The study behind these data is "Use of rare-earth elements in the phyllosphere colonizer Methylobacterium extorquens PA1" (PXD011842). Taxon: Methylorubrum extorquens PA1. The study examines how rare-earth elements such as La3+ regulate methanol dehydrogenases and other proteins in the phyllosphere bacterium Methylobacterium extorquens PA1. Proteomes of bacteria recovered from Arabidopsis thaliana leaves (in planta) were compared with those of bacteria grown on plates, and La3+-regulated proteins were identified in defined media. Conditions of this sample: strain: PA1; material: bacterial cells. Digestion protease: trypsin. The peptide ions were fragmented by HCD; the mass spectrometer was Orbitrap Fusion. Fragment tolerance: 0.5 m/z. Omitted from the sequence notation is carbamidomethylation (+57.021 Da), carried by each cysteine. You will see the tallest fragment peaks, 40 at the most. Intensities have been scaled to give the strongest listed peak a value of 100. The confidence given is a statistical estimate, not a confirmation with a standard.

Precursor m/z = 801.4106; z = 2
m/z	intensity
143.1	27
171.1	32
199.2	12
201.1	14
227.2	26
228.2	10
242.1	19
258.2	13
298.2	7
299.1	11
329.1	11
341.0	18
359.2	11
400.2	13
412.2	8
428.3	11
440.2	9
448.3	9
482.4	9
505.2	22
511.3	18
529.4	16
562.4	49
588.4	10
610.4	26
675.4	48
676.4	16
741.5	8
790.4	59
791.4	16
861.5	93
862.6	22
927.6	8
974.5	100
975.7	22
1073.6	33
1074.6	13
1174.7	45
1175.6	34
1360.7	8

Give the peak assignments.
{"974.5": "y10", "861.5": "y9", "790.4": "y8", "562.4": "y6", "675.4": "y7", "1174.7": "y12", "1175.6": "y12 isotope", "1073.6": "y11", "171.1": "b2", "143.1": "a2", "610.4": "b7-H2O", "975.7": "y10 isotope", "862.6": "y9 isotope", "505.2": "y5", "242.1": "b3", "511.3": "b6-H2O", "676.4": "y7 isotope", "791.4": "y8 isotope", "529.4": "b6", "1074.6": "y11 isotope", "400.2": "a5", "428.3": "b5", "299.1": "b4", "448.3": "y4", "1360.7": "y14", "741.5": "b8", "927.6": "b10"}

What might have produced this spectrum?
- AVAGETVLADLGGGSER: 0.99

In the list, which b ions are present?
b2, b3, b4, b5, b6, b8 and b10.

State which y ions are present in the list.
y4, y5, y6, y7, y8, y9, y10, y11, y12 and y14.

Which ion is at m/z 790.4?
Identity of m/z 790.4: y8 - the last 8 residues (DLGGGSER), charge 1+.

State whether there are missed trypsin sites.
None.